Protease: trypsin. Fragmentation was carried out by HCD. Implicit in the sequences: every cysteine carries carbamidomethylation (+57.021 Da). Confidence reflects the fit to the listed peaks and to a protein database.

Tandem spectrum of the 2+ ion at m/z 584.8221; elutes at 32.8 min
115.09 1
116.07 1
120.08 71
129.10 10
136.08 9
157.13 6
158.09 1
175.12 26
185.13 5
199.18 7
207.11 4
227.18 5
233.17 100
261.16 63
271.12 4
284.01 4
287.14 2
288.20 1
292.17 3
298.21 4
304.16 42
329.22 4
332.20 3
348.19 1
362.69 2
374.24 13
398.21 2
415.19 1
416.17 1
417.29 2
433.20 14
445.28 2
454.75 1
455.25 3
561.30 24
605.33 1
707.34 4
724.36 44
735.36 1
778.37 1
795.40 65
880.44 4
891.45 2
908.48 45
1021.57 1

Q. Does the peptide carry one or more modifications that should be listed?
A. No, nothing to report.

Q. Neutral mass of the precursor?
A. 1167.630 Da, obtained as 2 × (m/z − 1.00728).

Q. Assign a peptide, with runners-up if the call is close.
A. FLLAYKEER
How sure: secure
Close rivals: nothing close

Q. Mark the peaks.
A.
| m/z | ion |
|---|---|
| 233.17 | a2 |
| 120.08 | immonium F |
| 795.40 | y6 |
| 261.16 | b2 |
| 908.48 | y7 |
| 724.36 | y5 |
| 304.16 | y2 |
| 175.12 | y1 |
| 561.30 | y4 |
| 433.20 | y3 |
| 374.24 | b3 |
| 136.08 | immonium Y |
| 199.18 | LL-28 internal |
| 157.13 | LA-28 internal |
| 185.13 | LA internal |
| 227.18 | LL internal |
| 298.21 | LLA internal |
| 707.34 | y5-17 |
| 292.17 | YK internal |
| 362.69 | y5(2+) |
| 445.28 | b4 |
| 891.45 | y7-17 |
| 398.21 | y6(2+) |
| 287.14 | y2-17 |
| 417.29 | a4 |
| 158.09 | y1-17 |
| 348.19 | LAY internal |
| 1021.57 | y8 |
| 415.19 | y3-18 |
| 778.37 | y6-17 |
| 454.75 | y7(2+) |

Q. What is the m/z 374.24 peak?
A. The signal at m/z 374.24 corresponds to b3, namely the first 3 residues (FLL), charge 1+.

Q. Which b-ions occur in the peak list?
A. b2, b3 and b4.